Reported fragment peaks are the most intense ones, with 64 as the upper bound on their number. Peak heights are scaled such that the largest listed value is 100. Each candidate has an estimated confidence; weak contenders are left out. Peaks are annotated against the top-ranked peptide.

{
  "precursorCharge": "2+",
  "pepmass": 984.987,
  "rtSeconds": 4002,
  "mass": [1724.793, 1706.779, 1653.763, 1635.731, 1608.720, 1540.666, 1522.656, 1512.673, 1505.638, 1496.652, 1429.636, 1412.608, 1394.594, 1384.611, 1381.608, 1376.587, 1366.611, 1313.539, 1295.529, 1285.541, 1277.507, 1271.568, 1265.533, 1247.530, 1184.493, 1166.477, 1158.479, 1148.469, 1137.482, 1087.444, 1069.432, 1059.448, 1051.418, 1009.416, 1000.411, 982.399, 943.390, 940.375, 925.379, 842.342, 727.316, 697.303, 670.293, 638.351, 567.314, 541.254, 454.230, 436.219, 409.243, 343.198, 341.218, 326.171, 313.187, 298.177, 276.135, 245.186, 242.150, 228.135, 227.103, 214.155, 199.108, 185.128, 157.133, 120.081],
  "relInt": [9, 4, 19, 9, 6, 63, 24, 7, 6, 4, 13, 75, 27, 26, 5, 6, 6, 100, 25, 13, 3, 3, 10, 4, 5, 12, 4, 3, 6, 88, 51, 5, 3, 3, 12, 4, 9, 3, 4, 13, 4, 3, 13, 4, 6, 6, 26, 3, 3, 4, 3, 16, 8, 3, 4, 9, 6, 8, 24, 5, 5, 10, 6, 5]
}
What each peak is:
- 245.186: y2
- 276.135: b2
- 541.254: b4
- 670.293: b5
- 727.316: b6
- 842.342: b7
- 943.390: b8
- 1000.411: b9
- 1087.444: b10
- 1184.493: b11
- 1313.539: b12
- 1412.608: b13
- 1540.666: b14
- 1653.763: b15
- 1724.793: b16
- 925.379: b8-H2O
- 982.399: b9-H2O
- 1069.432: b10-H2O
- 1166.477: b11-H2O
- 1295.529: b12-H2O
- 1394.594: b13-H2O
- 1522.656: b14-H2O
- 1635.731: b15-H2O
- 1706.779: b16-H2O
- 1059.448: a10
- 1285.541: a12
- 1384.611: a13
- 1512.673: a14
- 157.133: internal IA-CO
- 185.128: internal IA
- 199.108: internal PE-CO
- 214.155: internal QI-CO
- 227.103: internal PE
- 228.135: internal VQ
- 242.150: internal QI
- 313.187: internal QIA
- 326.171: internal PEV
- 341.218: internal VQI
- 454.230: internal PEVQ
- 567.314: internal PEVQI
- 638.351: internal PEVQIA
- 120.081: imm. F
Leading candidate: FQQHEGDTGSPEVQIALL
Confidence in the match: 0.99
Could also be: nothing close
Mods: none
Bond coverage: 14 of 17
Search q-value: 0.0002
Measured neutral mass: 1967.959 Da
Specificity: one end was not made by the enzyme

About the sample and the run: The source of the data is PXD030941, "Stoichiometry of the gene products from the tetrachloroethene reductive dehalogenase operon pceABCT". Protein digestion was performed with trypsin. These spectra were measured on Orbitrap Exploris 480.